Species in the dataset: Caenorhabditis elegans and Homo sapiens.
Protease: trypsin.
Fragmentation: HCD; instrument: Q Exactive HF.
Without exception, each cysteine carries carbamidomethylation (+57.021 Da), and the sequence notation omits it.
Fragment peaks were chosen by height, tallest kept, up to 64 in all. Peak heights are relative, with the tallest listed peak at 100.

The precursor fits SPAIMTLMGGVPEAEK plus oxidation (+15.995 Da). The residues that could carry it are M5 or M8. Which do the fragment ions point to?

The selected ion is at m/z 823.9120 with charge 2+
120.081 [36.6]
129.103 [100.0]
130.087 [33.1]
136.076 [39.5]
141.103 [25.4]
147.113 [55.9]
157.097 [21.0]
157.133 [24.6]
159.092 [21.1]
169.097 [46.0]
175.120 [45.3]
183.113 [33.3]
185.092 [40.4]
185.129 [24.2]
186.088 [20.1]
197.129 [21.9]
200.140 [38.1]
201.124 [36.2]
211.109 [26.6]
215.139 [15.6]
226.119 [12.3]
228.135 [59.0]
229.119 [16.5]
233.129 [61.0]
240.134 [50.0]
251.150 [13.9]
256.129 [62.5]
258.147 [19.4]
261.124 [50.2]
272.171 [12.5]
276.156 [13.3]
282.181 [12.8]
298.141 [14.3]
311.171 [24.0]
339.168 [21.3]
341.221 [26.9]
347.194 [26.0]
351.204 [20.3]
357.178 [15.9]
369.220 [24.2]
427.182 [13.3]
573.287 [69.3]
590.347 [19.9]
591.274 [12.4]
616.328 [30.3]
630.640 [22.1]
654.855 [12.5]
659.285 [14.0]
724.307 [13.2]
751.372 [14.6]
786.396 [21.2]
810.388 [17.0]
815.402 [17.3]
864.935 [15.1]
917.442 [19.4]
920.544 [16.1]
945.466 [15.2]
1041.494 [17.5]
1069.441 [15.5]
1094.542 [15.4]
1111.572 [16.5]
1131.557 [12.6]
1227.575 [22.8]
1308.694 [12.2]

The modification is placed on M5, which gives SPAIM[+15.9949]TLMGGVPEAEK. y9 at 917.442 and y11 at 1131.557 can be matched with the modification on M5, but not with it on M8.

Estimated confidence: 99%
Assignments:
y1-H2O 129.103
y1-NH3 130.087
y1 147.113
a2 157.097
b2 185.092
a3 228.135
b3 256.129
y2-H2O 258.147
y2 276.156
internal-PAI 282.181
internal-PEA 298.141
internal-GGVP 311.171
a4 341.221
y3 347.194
b4-H2O 351.204
b4 369.220
internal-PEAE 427.182
y5 573.287
y8 786.396
precursor-NH3²⁺ 815.402
y9 917.442
y11 1131.557